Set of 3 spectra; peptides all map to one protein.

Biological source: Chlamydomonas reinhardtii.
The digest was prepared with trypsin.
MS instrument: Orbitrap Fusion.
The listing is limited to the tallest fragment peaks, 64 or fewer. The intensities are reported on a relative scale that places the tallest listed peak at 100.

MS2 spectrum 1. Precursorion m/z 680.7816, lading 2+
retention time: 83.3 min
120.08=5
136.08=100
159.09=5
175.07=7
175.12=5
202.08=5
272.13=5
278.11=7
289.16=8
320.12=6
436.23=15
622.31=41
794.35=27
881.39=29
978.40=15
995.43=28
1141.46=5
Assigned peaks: y1+ 175.12, y2+ 289.16, y3+ 436.23, y4+ 622.31, y6+ 794.35, y7+ 881.39, y8+ 995.43, y2-NH3+ 272.13, y8-NH3+ 978.40, y9-NH3+ 1141.46, a2+ 175.07, int NS 202.08, int YN 278.11, imm F 120.08, imm Y 136.08, imm W 159.09
Suggested sequence: DSYNSGDWFNR
Est. probability: 99%

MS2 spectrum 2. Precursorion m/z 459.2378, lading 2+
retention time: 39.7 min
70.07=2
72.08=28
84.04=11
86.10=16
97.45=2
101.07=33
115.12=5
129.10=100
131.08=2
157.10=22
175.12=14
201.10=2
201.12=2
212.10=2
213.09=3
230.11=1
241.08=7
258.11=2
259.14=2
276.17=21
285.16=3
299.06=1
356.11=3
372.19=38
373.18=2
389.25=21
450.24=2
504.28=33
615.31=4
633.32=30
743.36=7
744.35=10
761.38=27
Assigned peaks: y1+ 175.12, y2+ 276.17, y3+ 389.25, y4+ 504.28, y5+ 633.32, y6+ 761.38, b2+ 157.10, b3+ 285.16, b7+ 743.36, y2-NH3+ 259.14, y5-H2O+ 615.31, y6-NH3+ 744.35, y6-H2O++ 372.19, a2+ 129.10, parent-H2O++ 450.24, int QE-CO 230.11, int QE 258.11, imm V 72.08, imm E-H2O 84.04, imm L/I 86.10, imm Q 101.07
Suggested sequence: GVQEDLTR
Est. probability: 99%

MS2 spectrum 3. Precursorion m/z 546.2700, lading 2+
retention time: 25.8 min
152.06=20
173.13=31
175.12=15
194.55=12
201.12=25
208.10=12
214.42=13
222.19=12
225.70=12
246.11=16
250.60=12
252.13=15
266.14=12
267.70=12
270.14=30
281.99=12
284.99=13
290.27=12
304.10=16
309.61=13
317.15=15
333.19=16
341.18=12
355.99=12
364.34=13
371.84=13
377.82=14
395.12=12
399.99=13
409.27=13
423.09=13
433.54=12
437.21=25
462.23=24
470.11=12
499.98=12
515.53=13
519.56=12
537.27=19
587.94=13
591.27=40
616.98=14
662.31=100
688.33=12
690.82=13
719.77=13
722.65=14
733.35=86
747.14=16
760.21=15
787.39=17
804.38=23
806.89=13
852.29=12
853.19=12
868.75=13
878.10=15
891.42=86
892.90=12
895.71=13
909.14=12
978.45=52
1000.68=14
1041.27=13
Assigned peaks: y1+ 175.12, y3+ 333.19, y4+ 462.23, y5+ 591.27, y6+ 662.31, y7+ 733.35, y8+ 804.38, y9+ 891.42, y10+ 978.45, b2+ 201.12, y9-H2O++ 437.21, b3-H2O+ 270.14, b4-H2O+ 341.18, a2+ 173.13, parent-H2O++ 537.27, int SSA 246.11, int SSAA 317.15
Suggested sequence: LSSAAAEEASR
Est. probability: 99%

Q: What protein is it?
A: pullulanase (CHLRE_11g476650v5, A0A2K3D8D2).

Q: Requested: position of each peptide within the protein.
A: GVQEDLTR (543-550), DSYNSGDWFNR (926-936), LSSAAAEEASR (1093-1103).

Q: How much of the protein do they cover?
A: 3% of the sequence (30 out of 1120 residues).